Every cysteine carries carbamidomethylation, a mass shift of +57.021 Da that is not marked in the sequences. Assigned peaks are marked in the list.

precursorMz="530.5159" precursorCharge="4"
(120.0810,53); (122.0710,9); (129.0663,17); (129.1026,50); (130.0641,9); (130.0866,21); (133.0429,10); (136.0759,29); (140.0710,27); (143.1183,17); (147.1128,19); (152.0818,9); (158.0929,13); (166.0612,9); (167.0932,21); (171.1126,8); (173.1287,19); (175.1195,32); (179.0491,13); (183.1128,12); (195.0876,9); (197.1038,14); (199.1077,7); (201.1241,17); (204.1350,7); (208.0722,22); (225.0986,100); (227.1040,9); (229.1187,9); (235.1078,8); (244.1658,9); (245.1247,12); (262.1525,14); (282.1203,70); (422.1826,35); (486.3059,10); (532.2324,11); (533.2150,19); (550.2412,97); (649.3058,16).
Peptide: none found

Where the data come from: The origin of the sample is Homo sapiens. The sample: strain: A549; time: 48 h; medium: DMEM + 10% FBS 24 h, then serum-free DMEM 24 h. Proteins were digested with trypsin. The peptide ions were fragmented by HCD; the mass spectrometer was Q Exactive.